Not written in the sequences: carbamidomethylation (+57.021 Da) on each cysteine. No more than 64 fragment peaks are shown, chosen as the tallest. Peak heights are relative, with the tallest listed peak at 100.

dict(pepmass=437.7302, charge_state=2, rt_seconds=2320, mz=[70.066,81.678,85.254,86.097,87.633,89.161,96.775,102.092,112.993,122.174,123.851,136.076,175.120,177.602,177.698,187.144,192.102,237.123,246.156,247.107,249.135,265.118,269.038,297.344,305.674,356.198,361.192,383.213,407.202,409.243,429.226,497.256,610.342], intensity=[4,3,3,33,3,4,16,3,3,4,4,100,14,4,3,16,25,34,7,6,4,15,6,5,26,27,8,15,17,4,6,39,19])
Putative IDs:
  YTINHAR (confidence 0.99)
Modifications: none
Monoisotopic mass: 873.4457 Da
Bonds covered: 6 of 6
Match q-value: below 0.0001
Source protein: 2Fe-2S ferredoxin (fdx, P0A9R5)
Residues: 103-109
Taxon: Escherichia coli
Measured neutral mass: 873.446 Da
Fragment matches:
86.097 L/I immonium
136.076 Y immonium
175.120 y1
237.123 a2
246.156 y2
247.107 b2-H2O
249.135 y4 2+
265.118 b2
305.674 y5 2+
356.198 y6 2+
383.213 y3
497.256 y4
610.342 y5

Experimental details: Species listed for the study: Escherichia coli and Bacillus subtilis subsp. subtilis 6051-HGW. Cell pellets lysed in SDS/DTT buffer at 95 °C, FASP tryptic digestion; 400-800 ng peptides on C18 precolumn and 50 cm PepMap C18 column, 140 min gradient, Q Exactive Plus, MS1 resolution 70,000, data-dependent MS/MS. Conditions of this sample: strain: K12; material: cells; medium: M9 minimal medium with glucose; treatment: glucose-2-13C labeling; dose: 0% 13C2 glucose (natural abundance). Digestion: trypsin. MS2 spectra: HCD, acquired on Q Exactive Plus.